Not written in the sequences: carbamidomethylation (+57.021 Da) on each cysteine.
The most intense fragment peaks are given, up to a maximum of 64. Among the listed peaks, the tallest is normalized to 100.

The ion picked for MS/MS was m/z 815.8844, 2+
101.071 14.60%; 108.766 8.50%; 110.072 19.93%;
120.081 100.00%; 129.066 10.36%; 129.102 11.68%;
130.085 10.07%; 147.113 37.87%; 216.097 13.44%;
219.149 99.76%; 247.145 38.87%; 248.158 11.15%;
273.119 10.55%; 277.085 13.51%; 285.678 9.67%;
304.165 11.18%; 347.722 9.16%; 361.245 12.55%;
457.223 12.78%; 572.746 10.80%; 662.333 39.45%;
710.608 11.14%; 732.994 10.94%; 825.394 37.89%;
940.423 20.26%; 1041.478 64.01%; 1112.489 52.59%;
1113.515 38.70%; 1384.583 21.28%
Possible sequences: {"FVGSQATN(deam)YGEDLTK": "very high"}
Precursor mass error: +1.2 ppm | Bonds covered: 10 of 14 | Protein's organism: Homo sapiens | Neutral mass: 1629.754 Da
What each peak is: y1 = 147.113 | y2 = 248.158 | y3 = 361.245 | y6 = 662.333 | y7 = 825.394 | y8 = 940.423 | y9 = 1041.478 | y10 = 1112.489 | b2 = 247.145 | b3 = 304.165 | y1-H2O = 129.102 | y1-NH3 = 130.085 | a2 = 219.149 | int(SQ) = 216.097 | int(GSQ) = 273.119 | Q immonium = 101.071 | F immonium = 120.081

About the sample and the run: Sampled organism(s): Homo sapiens. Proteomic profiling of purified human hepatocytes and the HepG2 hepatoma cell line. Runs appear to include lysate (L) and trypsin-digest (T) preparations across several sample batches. Sample details: method: Q Exactive, LC-MS/MS. Fragmentation was carried out by HCD.